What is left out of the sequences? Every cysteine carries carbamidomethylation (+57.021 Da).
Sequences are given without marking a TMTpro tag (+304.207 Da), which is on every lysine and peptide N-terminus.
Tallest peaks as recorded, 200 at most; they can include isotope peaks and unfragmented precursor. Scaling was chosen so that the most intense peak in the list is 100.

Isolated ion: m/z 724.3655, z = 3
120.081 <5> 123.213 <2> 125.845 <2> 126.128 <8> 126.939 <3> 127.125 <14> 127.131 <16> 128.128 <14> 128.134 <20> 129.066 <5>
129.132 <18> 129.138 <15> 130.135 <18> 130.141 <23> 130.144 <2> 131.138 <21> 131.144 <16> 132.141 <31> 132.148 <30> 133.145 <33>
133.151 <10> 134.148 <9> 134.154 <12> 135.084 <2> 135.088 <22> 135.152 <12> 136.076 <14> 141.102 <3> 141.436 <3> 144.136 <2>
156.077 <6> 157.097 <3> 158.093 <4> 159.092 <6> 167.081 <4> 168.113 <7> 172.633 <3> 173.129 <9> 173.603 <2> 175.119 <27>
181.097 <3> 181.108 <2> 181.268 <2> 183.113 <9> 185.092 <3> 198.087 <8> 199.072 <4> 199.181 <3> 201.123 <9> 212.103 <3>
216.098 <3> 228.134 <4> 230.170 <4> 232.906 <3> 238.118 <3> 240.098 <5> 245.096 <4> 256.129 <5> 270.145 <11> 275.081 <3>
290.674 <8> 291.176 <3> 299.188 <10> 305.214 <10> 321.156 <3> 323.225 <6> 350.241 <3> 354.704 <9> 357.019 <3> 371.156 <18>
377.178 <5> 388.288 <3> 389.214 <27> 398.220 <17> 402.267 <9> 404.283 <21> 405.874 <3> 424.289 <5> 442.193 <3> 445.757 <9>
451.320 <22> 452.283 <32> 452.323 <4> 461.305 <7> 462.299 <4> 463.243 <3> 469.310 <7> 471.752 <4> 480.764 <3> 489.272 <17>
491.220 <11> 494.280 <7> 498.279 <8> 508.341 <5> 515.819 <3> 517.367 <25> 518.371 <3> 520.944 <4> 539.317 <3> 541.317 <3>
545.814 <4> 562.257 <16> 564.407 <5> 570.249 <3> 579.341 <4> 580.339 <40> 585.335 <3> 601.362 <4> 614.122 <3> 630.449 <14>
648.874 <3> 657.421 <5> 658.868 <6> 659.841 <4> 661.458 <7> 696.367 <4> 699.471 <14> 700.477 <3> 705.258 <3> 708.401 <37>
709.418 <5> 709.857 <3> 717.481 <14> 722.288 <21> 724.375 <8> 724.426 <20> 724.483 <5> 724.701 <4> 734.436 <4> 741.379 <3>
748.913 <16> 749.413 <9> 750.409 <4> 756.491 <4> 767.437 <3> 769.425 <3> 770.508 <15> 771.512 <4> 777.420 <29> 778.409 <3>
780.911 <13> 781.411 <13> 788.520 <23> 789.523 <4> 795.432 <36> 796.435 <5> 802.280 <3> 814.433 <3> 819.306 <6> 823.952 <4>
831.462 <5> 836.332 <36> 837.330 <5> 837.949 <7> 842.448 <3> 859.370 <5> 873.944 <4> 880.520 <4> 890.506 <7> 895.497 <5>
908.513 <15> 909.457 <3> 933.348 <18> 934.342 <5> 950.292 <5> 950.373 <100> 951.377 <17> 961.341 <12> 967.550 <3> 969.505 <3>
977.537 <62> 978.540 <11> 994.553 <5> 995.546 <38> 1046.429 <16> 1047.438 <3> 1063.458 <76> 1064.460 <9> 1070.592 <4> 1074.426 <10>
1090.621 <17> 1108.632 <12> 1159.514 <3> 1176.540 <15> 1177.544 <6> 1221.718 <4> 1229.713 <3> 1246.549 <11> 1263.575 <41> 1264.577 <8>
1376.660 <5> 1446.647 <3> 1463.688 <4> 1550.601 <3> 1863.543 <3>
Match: FQQSLSIINNCANSDR
Probability correct: 99%
Intensity explained: 61%; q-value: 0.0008; Protein match: Dedicator of cytokinesis protein 9 (Dock9, Q8BIK4); Location: 1552-1567; Observed mass: 2170.075 Da
Annotated peaks: 120.081 [Imm-F] | 126.128 [reporter] | 127.125 [reporter] | 127.131 [reporter] | 128.128 [reporter] | 128.134 [reporter] | 129.132 [reporter] | 129.138 [reporter] | 130.135 [reporter] | 130.141 [reporter] | 130.144 [reporter] | 131.138 [reporter] | 131.144 [reporter] | 132.141 [reporter] | 132.148 [reporter] | 133.145 [reporter] | 133.151 [reporter] | 134.148 [reporter] | 134.154 [reporter] | 135.152 [reporter] | 158.093 [y1-NH3+] | 173.129 [internal SL-CO] | 175.119 [y1+] | 183.113 [internal SL-H2O] | 198.087 [internal QS-H2O] | 201.123 [internal SL] | 216.098 [internal QS] | 228.134 [internal IN] | 275.081 [internal NC] | 305.214 [cleaved tag] | 377.178 [y3+] | 424.289 [a1+] | 452.283 [b1+] | 491.220 [y4+] | 562.257 [y5+] | 580.339 [b2+] | 705.258 [y6-NH3+] | 708.401 [b3+] | 722.288 [y6+] | 767.437 [a4+] | 777.420 [b4-H2O+] | 778.409 [b4-NH3+] | 795.432 [b4+] | 796.435 [b4+ 13C] | 819.306 [y7-NH3+] | 836.332 [y7+] | 837.330 [y7+ 13C] | 880.520 [a5+] | 890.506 [b5-H2O+] | 908.513 [b5+] | 933.348 [y8-NH3+] | 950.373 [y8+] | 951.377 [y8+ 13C] | 967.550 [a6+] | 977.537 [b6-H2O+] | 978.540 [b6-H2O+ 13C] | 995.546 [b6+] | 1046.429 [y9-NH3+] | 1047.438 [y9-NH3+ 13C] | 1063.458 [y9+] | 1064.460 [y9+ 13C] | 1090.621 [b7-H2O+] | 1108.632 [b7+] | 1159.514 [y10-NH3+] | 1176.540 [y10+] | 1177.544 [y10+ 13C] | 1221.718 [b8+] | 1246.549 [y11-NH3+] | 1263.575 [y11+] | 1264.577 [y11+ 13C] | 1376.660 [y12+] | 1463.688 [y13+]

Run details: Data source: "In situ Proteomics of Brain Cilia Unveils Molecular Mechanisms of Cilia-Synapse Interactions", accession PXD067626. The sample under study is from Mus musculus. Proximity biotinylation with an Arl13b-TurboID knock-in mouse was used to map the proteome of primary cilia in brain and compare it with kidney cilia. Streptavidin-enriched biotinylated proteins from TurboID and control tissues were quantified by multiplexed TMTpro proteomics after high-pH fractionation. Recorded for this sample: extract: streptavidin-enriched biotinylated proteins; fraction: fraction 9. The digest was prepared with trypsin. Spectra were acquired by HCD fragmentation.